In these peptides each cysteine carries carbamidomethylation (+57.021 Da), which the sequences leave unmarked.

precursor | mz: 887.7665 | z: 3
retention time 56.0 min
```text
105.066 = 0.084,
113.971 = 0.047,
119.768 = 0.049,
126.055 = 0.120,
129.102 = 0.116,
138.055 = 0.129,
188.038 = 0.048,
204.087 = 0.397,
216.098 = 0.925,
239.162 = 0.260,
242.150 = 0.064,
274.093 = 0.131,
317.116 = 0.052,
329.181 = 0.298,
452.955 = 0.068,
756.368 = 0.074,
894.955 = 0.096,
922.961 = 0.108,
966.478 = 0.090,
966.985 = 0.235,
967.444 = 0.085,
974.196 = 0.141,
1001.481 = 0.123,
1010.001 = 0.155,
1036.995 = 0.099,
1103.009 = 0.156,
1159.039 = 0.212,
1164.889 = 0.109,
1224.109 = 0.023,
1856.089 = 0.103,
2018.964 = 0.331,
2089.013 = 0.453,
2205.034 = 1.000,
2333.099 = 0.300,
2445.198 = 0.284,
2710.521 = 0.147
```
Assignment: SQLQDASSGPGTNEDLEQRQFNKL-(-0.98) (confidence 90%)
Modifications: amidation on the C-terminus
Explained intensity: 51%
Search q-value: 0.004
From protein: Gastrin (Gast, P48757)
Location: 27-50
Protein's organism: Mus musculus
Measured neutral mass: 2660.278 Da
Order not fixed by the main ion series: S1-Q2, D5-A6, G9-L24
Fragment annotation:
```text
105.066 = 0.084 (none),
113.971 = 0.047 (none),
119.768 = 0.049 (none),
126.055 = 0.120 (none),
129.102 = 0.116 (none),
138.055 = 0.129 (none),
188.038 = 0.048 (none),
204.087 = 0.397 (none),
216.098 = 0.925 (b2),
239.162 = 0.260 (none),
242.150 = 0.064 (internal QL),
274.093 = 0.131 (none),
317.116 = 0.052 (none),
329.181 = 0.298 (b3),
452.955 = 0.068 (none),
756.368 = 0.074 (none),
894.955 = 0.096 (none),
922.961 = 0.108 (y16++),
966.478 = 0.090 (y17++),
966.985 = 0.235 (none),
967.444 = 0.085 (none),
974.196 = 0.141 (none),
1001.481 = 0.123 (y18-NH3++),
1010.001 = 0.155 (y18++),
1036.995 = 0.099 (y19-NH3++),
1103.009 = 0.156 (y20++),
1159.039 = 0.212 (none),
1164.889 = 0.109 (none),
1224.109 = 0.023 (none),
1856.089 = 0.103 (none),
2018.964 = 0.331 (y18),
2089.013 = 0.453 (none),
2205.034 = 1.000 (y20),
2333.099 = 0.300 (y21),
2445.198 = 0.284 (none),
2710.521 = 0.147 (none)
```

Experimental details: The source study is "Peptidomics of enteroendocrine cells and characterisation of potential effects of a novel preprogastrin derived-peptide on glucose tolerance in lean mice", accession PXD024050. The sample analysed here came from Mus musculus. These are peptides measured without any protease digest. Instrument = Q Exactive.